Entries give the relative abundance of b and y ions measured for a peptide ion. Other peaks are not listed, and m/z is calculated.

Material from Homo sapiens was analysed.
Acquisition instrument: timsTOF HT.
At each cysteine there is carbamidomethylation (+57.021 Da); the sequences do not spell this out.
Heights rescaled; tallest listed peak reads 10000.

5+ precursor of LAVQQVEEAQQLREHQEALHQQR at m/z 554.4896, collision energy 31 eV
284.6512  7031 "y4^2"
303.1775  10000 "y2"
341.1932  2966 "y5^2"
376.7117  9141 "y6^2"
412.2554  2057 "b4"
431.2361  2822 "y3"
441.2330  5835 "y7^2"
505.2623  5024 "y8^2"
540.3140  4546 "b5"
568.2950  6270 "y4"
573.7918  4736 "y9^2"
638.3130  5884 "y10^2"
639.3824  1675 "b6"
681.3791  9043 "y5"
716.3636  4736 "y11^2"
752.4162  4163 "y6"
768.4250  2009 "b7"
772.9056  5552 "y12^2"
836.9349  2678 "y13^2"
880.4579  2776 "b15^2"
881.4588  6890 "y7"
900.9642  4067 "y14^2"
936.4828  2966 "y15^2"
1001.0041  3301 "y16^2"
1009.5174  1483 "y8"
1065.5254  3589 "y17^2"
1115.0596  3923 "y18^2"

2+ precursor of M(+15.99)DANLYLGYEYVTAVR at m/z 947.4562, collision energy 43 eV
263.0696  2102 "b2"
448.1497  4148 "b4"
561.2337  1648 "b5"
724.2971  1875 "b6"
837.4465  4260 "y7"
894.4026  10000 "b8"
1000.5098  2046 "y8"
1057.5312  1818 "y9"
1333.6787  3240 "y11"
1560.8057  1932 "y13"

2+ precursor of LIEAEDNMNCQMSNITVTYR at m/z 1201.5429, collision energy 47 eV
338.1823  4924 "y2"
356.2180  8584 "b3"
439.2299  6567 "y3"
538.2984  2761 "y4"
639.3461  5000 "y5"
671.3246  10000 "b6"
785.3676  4180 "b7"
866.4730  2761 "y7"
916.4081  5972 "b8"
953.5051  5747 "y8"
1030.4509  6343 "b9"
1084.5455  7759 "y9"
1449.5807  5000 "b12"

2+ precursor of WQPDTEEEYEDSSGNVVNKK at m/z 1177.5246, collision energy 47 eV
275.2078  8110 "y2"
315.1452  5854 "b2"
389.2507  10000 "y3"
701.4304  5405 "y6"
886.3577  5854 "b7"
932.5160  3604 "y9"
1176.5854  6846 "y11"
1178.4636  9731 "b9"

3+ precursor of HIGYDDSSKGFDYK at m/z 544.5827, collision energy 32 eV
251.1503  7803 "b2"
308.1717  5317 "b3"
310.1761  6948 "y2"
425.2031  8726 "y3"
466.2296  6172 "y8^2"
471.2350  6099 "b4"
530.7383  10000 "b10^2"
572.2715  3120 "y4"
581.2566  1772 "y10^2"
586.2620  4397 "b5"
629.2930  2128 "y5"
661.7860  7944 "b12^2"
662.7882  8438 "y11^2"
691.2990  3403 "y12^2"
701.2889  4185 "b6"
743.3177  4397 "b13^2"
757.3879  4963 "y6"
788.3210  4609 "b7"
1046.4789  5957 "y9"

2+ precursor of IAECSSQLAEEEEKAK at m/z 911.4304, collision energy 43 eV
561.2337  10000 "b5"
733.3727  5430 "y6"
862.4153  6143 "y7"
1174.5950  4714 "y10"
1476.6158  6572 "b13"

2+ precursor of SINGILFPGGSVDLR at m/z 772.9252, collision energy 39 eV
288.2030  10000 "y2"
372.1878  5098 "b4"
589.3304  5884 "y5"
598.3559  6567 "b6"
646.3519  6665 "y6"
703.3734  10000 "y7"
745.4243  3137 "b7"
800.4261  9116 "y8"
947.4945  3823 "y9"
1060.5786  3628 "y10"
1344.7271  6177 "y13"

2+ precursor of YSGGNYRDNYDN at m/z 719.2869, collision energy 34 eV
248.0877  10000 "y2"
251.1026  4458 "b2"
365.1456  3489 "b4"
411.1510  1511 "y3"
640.2209  3293 "y5"
642.2518  3140 "b6"
796.3220  2170 "y6"
959.3854  2830 "y7"
1027.4229  2480 "b9"
1187.4712  3333 "y10"
1190.4861  1938 "b10"
1274.5032  2170 "y11"
1305.5131  2983 "b11"

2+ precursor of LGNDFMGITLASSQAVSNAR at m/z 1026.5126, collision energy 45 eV
400.1827  4111 "b4"
447.2310  10000 "y4"
546.2994  7852 "y5"
547.2511  5049 "b5"
745.3951  4392 "y7"
919.4592  4861 "y9"
990.4963  5234 "y10"
1204.6281  9438 "y12"

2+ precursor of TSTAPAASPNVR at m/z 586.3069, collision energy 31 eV
290.1347  3955 "b3"
361.1718  4209 "b4"
388.2303  2062 "y3"
458.2245  1752 "b5"
485.2831  2937 "y4"
529.2617  1949 "b6"
572.3151  2034 "y5"
600.2988  1045 "b7"
643.3522  1158 "y6"
687.3308  1892 "b8"
714.3893  2993 "y7"
811.4421  10000 "y8"
882.4792  2739 "y9"
983.5269  2345 "y10"

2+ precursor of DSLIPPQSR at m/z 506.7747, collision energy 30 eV
316.1503  3235 "b3"
487.2623  10000 "y4"
584.3151  5469 "y5"
697.3992  7236 "y6"
810.4832  3530 "y7"

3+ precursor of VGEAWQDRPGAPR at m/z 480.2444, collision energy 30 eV
272.1717  3508 "y2"
286.1397  2932 "b3"
400.2303  6387 "y4"
448.7385  9370 "y8^2"
497.2831  3979 "y5"
541.7781  5024 "y9^2"
577.2967  10000 "y10^2"
632.8071  4502 "b12^2"
641.8180  6074 "y11^2"
653.3842  1624 "y6"
670.3287  6333 "y12^2"
671.3148  5234 "b6"
768.4111  4189 "y7"

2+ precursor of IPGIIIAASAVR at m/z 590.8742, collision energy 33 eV
381.2496  8857 "b4"
494.3337  6665 "b5"
503.2936  5142 "y5"
574.3307  7427 "y6"
687.4148  6665 "y7"
800.4988  10000 "y8"
970.6044  3713 "y10"
1067.6571  6001 "y11"

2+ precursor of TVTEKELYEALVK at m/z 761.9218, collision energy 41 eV
201.1234  7114 "b2"
559.3450  5142 "y5"
722.4083  4648 "y6"
801.4352  2747 "b7"
835.4924  10000 "y7"
964.4986  1971 "b8"
964.5350  5000 "y8"